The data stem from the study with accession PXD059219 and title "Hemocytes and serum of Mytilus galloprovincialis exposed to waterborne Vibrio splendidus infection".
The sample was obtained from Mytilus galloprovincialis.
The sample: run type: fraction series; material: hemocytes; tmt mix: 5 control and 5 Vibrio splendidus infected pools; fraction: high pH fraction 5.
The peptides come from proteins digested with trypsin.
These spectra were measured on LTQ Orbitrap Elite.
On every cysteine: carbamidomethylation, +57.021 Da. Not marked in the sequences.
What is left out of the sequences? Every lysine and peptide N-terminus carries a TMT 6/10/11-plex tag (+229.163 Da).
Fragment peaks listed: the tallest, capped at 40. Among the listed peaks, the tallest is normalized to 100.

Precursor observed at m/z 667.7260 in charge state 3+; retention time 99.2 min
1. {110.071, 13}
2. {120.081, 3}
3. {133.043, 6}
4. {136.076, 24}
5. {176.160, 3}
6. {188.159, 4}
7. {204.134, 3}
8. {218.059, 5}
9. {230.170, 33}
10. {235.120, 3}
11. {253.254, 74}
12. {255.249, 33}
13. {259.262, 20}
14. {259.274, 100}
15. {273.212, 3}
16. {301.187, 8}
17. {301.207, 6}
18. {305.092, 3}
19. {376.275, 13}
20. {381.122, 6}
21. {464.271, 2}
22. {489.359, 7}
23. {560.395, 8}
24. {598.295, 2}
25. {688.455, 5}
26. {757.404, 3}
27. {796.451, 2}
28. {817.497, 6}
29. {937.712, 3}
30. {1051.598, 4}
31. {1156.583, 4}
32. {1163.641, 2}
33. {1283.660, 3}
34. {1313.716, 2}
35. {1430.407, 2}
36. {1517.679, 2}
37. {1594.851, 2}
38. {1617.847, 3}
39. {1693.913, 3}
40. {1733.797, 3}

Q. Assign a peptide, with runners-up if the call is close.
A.
1. AYKEAYEQALK, firm, 99%

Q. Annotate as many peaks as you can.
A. y1 = 376.275 | y2 = 489.359 | y3 = 560.395 | y4 = 688.455 | y5 = 817.497 | y7 = 1051.598 | b1 = 301.207 | b2 = 464.271 | b7 = 1313.716 | a1 = 273.212 | imm. Y = 136.076 | whole tag = 230.170